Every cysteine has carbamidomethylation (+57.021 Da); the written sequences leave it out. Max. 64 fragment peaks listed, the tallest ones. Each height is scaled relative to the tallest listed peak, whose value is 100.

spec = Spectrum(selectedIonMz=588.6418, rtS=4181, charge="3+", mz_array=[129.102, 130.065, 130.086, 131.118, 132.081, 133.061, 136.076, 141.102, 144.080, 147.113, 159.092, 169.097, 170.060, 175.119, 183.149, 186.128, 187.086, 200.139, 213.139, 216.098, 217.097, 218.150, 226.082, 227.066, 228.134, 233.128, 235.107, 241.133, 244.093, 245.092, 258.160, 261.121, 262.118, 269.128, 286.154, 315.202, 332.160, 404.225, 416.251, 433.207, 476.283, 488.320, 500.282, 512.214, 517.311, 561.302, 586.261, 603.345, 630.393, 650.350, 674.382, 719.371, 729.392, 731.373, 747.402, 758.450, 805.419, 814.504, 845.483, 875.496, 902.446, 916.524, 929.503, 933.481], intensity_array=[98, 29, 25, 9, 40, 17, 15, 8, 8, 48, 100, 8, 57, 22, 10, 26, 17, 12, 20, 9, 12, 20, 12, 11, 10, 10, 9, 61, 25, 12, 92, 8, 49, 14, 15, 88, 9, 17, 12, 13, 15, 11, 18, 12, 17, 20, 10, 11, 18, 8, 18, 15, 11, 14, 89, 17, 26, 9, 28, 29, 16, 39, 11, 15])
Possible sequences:
#1 WVQDFNVKPYATPAK (prob. 99%)
Modified residues: none
Elemental formula: C84H122N20O22
Mass error: -0.4 ppm
Intensity explained: 46%
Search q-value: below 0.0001
Observed mass: 1762.904 Da
Annotated peaks:
129.102,y1-H2O
130.086,y1-NH3
136.076,immonium Y
147.113,y1
159.092,immonium W
200.139,y2-H2O
218.150,y2
258.160,a2
286.154,b2
315.202,y3
332.160,internal PYA
416.251,y4
433.207,internal PYAT
512.214,b4-NH3
650.350,y6
729.392,y7-H2O
731.373,y13-NH3++
747.402,y7
875.496,y8
Probably co-isolated: FNASQLITQR (2+, m/z 589.32): y1 175.119, b2 262.118, y3 404.225, y4 517.311, y5 630.393, y6 758.450, y7 845.483, y8 916.524

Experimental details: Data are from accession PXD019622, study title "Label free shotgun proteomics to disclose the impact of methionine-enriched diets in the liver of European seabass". The sample originates from Dicentrarchus labrax. Conditions of this sample: material: liver; time: 85 days of feeding. Digestion protease: trypsin. Instrument | Q Exactive.